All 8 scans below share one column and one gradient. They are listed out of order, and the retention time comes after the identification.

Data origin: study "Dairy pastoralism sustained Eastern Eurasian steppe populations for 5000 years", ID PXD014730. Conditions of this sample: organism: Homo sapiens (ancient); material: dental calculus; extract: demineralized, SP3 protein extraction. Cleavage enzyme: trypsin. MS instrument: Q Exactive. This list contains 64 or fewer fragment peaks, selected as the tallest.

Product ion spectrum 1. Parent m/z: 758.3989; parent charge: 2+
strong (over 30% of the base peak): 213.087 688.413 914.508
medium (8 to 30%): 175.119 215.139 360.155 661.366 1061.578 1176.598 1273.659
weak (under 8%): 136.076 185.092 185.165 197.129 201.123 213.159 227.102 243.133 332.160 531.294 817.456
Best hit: EIPDFPEPGVLFR (99%)
Annotation: 914.508 = y(8)+ | 213.087 = int. PD | 688.413 = y(6)+ | 1061.578 = y(9)+ | 215.139 = a(2)+ | 360.155 = int. PDF | 1273.659 = y(11)+ | 175.119 = y(1)+ | 1176.598 = y(10)+ | 185.092 = int. PD-CO | 817.456 = y(7)+ | 227.102 = int. PE | 531.294 = y(9)++ | 185.165 = int. VL-CO | 213.159 = int. VL | 243.133 = b(2)+
Elution time: 86.4 minutes

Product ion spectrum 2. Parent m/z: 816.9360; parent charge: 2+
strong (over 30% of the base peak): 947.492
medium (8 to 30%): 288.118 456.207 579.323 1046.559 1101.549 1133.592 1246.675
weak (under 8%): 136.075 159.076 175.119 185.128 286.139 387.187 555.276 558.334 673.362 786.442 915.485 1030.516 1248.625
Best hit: TGEVLSVPVGDAYLGR (99%)
Annotation: 947.492 = y(9)+ | 1133.592 = y(11)+ | 288.118 = b(3)+ | 579.323 = y(5)+ | 1246.675 = y(12)+ | 1046.559 = y(10)+ | 387.187 = b(4)+ | 175.119 = y(1)+ | 136.075 = imm(Y) | 159.076 = b(2)+ | 286.139 = int. GEV
Elution time: 68.9 minutes

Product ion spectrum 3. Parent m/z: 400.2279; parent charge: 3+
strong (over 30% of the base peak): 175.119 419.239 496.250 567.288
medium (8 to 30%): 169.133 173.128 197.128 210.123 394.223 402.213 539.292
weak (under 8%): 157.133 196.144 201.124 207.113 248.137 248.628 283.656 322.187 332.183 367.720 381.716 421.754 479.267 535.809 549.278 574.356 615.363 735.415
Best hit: QLDRAPVPFR (99%)
Annotation: 419.239 = y(3)+ | 567.288 = b(5)-NH3+ | 175.119 = y(1)+ | 496.250 = b(4)-NH3+ | 394.223 = prec-H2O+++ | 169.133 = int. PV-CO | 210.123 = y(3)++ | 197.128 = int. PV | 402.213 = y(3)-NH3+ | 615.363 = y(5)+ | 322.187 = y(2)+ | 479.267 = y(8)++ | 332.183 = b(6)-H2O++ | 248.137 = b(4)-H2O++ | 283.656 = b(5)-H2O++ | 248.628 = b(4)-NH3++ | 381.716 = b(7)-H2O++ | 421.754 = y(7)++ | 535.809 = y(9)++
Elution time: 45.2 minutes

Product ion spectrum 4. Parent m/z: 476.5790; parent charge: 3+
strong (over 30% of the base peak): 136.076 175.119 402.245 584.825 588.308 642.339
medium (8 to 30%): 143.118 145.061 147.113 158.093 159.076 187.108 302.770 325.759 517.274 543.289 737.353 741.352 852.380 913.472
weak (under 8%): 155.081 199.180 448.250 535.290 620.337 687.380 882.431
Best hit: GSDVRPEVADQVR (99%)
Annotation: 584.825 = y(10)++ | 175.119 = y(1)+ | 642.339 = y(11)++ | 588.308 = y(5)+ | 402.245 = y(3)+ | 517.274 = y(4)+ | 913.472 = y(8)+ | 741.352 = b(7)+ | 158.093 = y(1)-NH3+ | 145.061 = b(2)+ | 535.290 = y(9)++ | 687.380 = y(6)+
Elution time: 31.0 minutes

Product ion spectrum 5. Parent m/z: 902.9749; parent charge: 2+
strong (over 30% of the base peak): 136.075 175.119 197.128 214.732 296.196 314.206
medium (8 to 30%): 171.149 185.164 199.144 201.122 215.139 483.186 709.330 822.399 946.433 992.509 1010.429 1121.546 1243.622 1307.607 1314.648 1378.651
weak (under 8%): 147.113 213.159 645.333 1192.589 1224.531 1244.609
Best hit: ITVIADAEGLAM[Oxidation]EQVTK (99%)
Annotation: 296.196 = b(3)-H2O+ | 197.128 = b(2)-H2O+ | 314.206 = b(3)+ | 1378.651 = y(13)+ | 1307.607 = y(12)+ | 185.164 = int. VI-CO | 1121.546 = y(10)+ | 215.139 = b(2)+ | 1243.622 = y(12)-CH4SO+ | 992.509 = y(9)+ | 201.122 = int. TV | 1314.648 = y(13)-CH4SO+ | 822.399 = y(7)+ | 1192.589 = y(11)+ | 213.159 = int. VI | 147.113 = y(1)+
Elution time: 60.0 minutes

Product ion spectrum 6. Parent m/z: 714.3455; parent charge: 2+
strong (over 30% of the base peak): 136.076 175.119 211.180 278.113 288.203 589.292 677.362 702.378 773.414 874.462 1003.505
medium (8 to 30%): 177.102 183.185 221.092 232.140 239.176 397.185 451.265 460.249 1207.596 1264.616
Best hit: YGGFETAIEEVGR (99%)
Annotation: 874.462 = y(8)+ | 175.119 = y(1)+ | 136.076 = imm(Y) | 1003.505 = y(9)+ | 773.414 = y(7)+ | 702.378 = y(6)+ | 278.113 = b(3)+ | 589.292 = y(5)+ | 1264.616 = y(12)+ | 221.092 = b(2)+ | 1207.596 = y(11)+ | 460.249 = y(4)+ | 232.140 = y(2)+
Elution time: 64.5 minutes

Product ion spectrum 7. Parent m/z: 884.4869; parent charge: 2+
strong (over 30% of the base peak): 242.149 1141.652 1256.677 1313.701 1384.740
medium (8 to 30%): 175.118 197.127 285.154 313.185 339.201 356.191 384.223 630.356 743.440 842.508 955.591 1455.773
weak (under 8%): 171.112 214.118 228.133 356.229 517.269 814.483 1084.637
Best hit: AAVAAAGDGEIVLLENVR (99%)
Annotation: 1313.701 = y(12)+ | 1384.740 = y(13)+ | 242.149 = b(3)+ | 1141.652 = y(10)+ | 1256.677 = y(11)+ | 842.508 = y(7)+ | 1455.773 = y(14)+ | 313.185 = b(4)+ | 384.223 = b(5)+ | 743.440 = y(6)+ | 955.591 = y(8)+ | 175.118 = y(1)+ | 630.356 = y(5)+ | 171.112 = int. AV | 214.118 = int. NV | 517.269 = y(4)+ | 1084.637 = y(9)+ | 356.229 = a(5)+
Elution time: 71.9 minutes

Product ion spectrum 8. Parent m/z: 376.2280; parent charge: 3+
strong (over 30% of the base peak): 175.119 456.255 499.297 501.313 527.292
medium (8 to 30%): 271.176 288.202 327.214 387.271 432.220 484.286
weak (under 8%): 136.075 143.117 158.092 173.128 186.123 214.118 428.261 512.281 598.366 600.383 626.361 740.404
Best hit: RAVEAVNVLR (99%)
Annotation: 527.292 = b(5)+ | 501.313 = y(4)+ | 456.255 = b(4)+ | 175.119 = y(1)+ | 499.297 = a(5)+ | 288.202 = y(2)+ | 387.271 = y(3)+ | 484.286 = y(4)-NH3+ | 327.214 = b(3)+ | 271.176 = y(2)-NH3+ | 158.092 = y(1)-NH3+ | 626.361 = b(6)+ | 186.123 = int. VN-CO | 428.261 = a(4)+ | 598.366 = a(6)+ | 600.383 = y(5)+ | 214.118 = int. VN | 740.404 = b(7)+
Elution time: 39.6 minutes